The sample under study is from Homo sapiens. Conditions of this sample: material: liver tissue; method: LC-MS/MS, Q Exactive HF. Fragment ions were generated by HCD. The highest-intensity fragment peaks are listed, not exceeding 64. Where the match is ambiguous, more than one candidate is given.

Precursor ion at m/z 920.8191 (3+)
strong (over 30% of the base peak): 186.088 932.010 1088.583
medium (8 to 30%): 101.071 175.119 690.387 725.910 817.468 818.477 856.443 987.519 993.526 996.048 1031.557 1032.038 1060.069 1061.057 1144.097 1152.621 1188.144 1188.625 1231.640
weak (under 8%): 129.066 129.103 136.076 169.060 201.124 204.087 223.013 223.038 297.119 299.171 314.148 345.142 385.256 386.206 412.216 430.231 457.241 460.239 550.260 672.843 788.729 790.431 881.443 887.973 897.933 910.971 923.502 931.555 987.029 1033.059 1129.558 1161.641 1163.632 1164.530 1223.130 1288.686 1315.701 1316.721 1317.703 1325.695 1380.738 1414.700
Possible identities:
#1 GQLSAQGGAQPSVEAPAAPRPTATQLTR (90%)
Modified residues: none
Chemical formula: C116H194N38O40
Monoisotopic mass: 2759.4315 Da
Share of listed intensity explained: 69%
Cleavages seen: 13 of 27
Protein match: Mitochondrial glutamate carrier 1 (SLC25A22, Q9H936)
Protein positions: 148-175
Protein's organism: Homo sapiens
Measured neutral mass: 2759.435 Da
Order not shown by the fragments: G1-Q2, P11-E14, P16-P21, T22-T27
Annotated peaks: 175.119 [y1], 790.431 [y7], 690.387 [y13^2+], 725.910 [y14^2+], 932.010 [y18^2+], 996.048 [y19^2+], 1031.557 [y20^2+], 1060.069 [y21^2+], 1088.583 [y22^2+], 1152.621 [y23^2+], 1188.144 [y24^2+], 1231.640 [y25^2+], 186.088 [b2], 299.171 [b3], 386.206 [b4], 457.241 [b5], 923.502 [y18-17^2+], 987.029 [y19-18^2+], 987.519 [y19-17^2+], 1144.097 [y23-17^2+], 1223.130 [y25-17^2+], 169.060 [b2-17], 129.066 [internal GA], 201.124 [internal LS], 314.148 [internal AQGG], 101.071 [imm. Q]